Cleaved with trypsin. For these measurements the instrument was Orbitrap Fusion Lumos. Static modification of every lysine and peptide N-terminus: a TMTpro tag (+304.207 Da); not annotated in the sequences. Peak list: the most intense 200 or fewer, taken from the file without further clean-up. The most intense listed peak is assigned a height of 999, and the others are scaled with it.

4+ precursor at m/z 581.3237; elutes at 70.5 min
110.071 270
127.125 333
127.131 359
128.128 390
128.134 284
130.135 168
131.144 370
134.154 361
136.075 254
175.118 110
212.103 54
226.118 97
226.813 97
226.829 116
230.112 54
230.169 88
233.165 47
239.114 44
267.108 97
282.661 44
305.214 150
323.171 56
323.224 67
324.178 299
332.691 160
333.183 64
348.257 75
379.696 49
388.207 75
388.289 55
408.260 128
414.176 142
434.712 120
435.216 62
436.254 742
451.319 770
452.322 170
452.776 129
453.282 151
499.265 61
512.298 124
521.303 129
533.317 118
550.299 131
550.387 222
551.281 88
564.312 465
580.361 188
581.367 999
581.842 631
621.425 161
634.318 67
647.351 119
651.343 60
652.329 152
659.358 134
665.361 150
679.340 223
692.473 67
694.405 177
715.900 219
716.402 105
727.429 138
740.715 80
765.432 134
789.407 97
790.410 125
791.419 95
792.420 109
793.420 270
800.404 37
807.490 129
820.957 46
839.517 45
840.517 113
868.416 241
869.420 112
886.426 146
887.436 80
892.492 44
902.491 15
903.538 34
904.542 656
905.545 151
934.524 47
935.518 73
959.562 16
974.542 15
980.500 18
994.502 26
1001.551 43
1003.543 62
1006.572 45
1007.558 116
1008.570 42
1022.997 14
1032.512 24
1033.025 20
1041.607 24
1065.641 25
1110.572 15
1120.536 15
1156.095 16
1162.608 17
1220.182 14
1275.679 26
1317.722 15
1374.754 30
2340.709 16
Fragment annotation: 451.319 -> y1, 694.405 -> y3, 807.490 -> y4, 904.542 -> y5, 452.776 -> y5²⁺, 1041.607 -> y6, 521.303 -> y6²⁺, 1317.722 -> y8, 659.358 -> y8²⁺, 715.900 -> y9²⁺, 765.432 -> y10²⁺, 436.254 -> b1, 564.312 -> b2, 665.361 -> b3, 793.420 -> b4, 892.492 -> b5, 512.298 -> y6-H2O²⁺, 820.957 -> y11-NH3²⁺, 647.351 -> b3-H2O, 408.260 -> a1, 212.103 -> internal-QT-H2O, 230.112 -> internal-QT, 239.114 -> internal-EH-CO, 267.108 -> internal-EH, 414.176 -> internal-FEH, 110.071 -> imm(H), 305.214 -> cleaved tag, 127.125 -> reporter, 127.131 -> reporter, 128.128 -> reporter, 128.134 -> reporter, 130.135 -> reporter, 131.144 -> reporter, 134.154 -> reporter, 452.322 -> y1 isotope, 716.402 -> y9²⁺ isotope, 905.545 -> y5 isotope
Sequences that fit:
1. MQTQVLFEHPLNEK	confident, 99%
PTMs: only the fixed ones
Theoretical neutral mass: 2321.2699 Da
Precursor mass error: -1.8 ppm
Matched intensity: 52%
Backbone bonds with an ion: 11 of 13
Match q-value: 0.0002